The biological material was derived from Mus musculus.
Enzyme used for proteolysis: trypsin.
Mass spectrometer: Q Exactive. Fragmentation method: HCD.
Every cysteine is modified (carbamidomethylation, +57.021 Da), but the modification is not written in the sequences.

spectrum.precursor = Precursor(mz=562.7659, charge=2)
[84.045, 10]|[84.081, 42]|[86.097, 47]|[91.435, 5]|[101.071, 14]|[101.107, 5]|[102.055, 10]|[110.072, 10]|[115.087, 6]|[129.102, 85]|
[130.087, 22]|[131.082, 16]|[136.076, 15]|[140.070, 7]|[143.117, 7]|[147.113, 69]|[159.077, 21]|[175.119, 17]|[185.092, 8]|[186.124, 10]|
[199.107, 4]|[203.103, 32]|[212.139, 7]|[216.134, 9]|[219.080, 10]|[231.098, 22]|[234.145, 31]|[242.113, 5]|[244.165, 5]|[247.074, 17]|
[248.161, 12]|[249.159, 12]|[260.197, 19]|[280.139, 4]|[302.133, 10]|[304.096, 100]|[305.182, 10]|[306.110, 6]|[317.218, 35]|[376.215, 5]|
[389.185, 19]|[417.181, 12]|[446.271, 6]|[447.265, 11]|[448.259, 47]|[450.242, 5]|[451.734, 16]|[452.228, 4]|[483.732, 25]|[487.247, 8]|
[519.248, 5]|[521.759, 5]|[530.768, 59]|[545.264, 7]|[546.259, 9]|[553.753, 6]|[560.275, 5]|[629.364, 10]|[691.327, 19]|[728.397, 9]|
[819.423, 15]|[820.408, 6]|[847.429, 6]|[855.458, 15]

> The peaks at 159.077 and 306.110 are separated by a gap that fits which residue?
The gap comes to 147.033. The residue that fits is methionine (M) with oxidation, residue mass 147.035.

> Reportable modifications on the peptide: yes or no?
Yes, it is modified: oxidation on M3.

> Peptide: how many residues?
Residue count: 11.

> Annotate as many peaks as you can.
147.113: y1+, 234.145: y2+, 305.182: y3+, 376.215: y4+, 691.327: y7+, 819.423: y8+, 483.732: y9++, 519.248: y10++, 159.077: b2+, 306.110: b3+, 129.102: y1-H2O+, 130.087: y1-NH3+, 216.134: y2-H2O+, 451.734: y9-CH4SO++, 242.113: b3-CH4SO+, 417.181: b4-NH3+, 131.082: a2+, 530.768: precursor-CH4SO++, 84.045: immonium E-H2O, 84.081: immonium K-NH3, 101.107: immonium K, 102.055: immonium E

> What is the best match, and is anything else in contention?
#1 SAM[Oxidation]KEDAAASK | 0.99

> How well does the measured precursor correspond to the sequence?
Using the theoretical m/z of 562.7662, one obtains an error of -0.6 ppm.